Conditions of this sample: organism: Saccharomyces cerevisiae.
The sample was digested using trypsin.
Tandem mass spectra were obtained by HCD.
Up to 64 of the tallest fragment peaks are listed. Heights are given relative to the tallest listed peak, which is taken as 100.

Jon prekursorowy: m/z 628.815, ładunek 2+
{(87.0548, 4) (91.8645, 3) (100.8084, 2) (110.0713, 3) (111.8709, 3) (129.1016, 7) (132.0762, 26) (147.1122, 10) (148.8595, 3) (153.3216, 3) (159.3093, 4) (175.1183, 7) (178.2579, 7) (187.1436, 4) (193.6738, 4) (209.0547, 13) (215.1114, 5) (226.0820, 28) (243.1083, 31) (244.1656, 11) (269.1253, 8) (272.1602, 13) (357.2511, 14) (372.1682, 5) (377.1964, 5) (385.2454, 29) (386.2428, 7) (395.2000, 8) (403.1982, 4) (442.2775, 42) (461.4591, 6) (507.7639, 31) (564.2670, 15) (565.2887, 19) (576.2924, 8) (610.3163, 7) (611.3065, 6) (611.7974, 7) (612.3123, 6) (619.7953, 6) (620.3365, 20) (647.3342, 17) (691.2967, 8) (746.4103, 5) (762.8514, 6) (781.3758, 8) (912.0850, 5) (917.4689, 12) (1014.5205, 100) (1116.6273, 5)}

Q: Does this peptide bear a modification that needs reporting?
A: Modifications to report: none.

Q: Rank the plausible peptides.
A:
1. NQPGNVAAAEASK [0.99]

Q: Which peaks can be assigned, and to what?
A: 87.0548 a1; 129.1016 y1-18; 147.1122 y1; 215.1114 a2; 226.0820 b2-17; 243.1083 b2; 269.1253 int(PGN); 507.7639 y11^2; 576.2924 y6; 647.3342 y7; 746.4103 y8; 917.4689 y10; 1014.5205 y11

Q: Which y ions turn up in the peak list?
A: y1, y6, y7, y8, y10 and y11.

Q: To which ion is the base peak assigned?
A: m/z 1014.5205 = y11; the last 11 residues (PGNVAAAEASK), charge 1+.

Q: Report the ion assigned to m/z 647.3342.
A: Ion y7 is the peak at m/z 647.3342: the last 7 residues (AAAEASK), charge 1+.

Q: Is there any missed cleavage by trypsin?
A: Zero missed sites.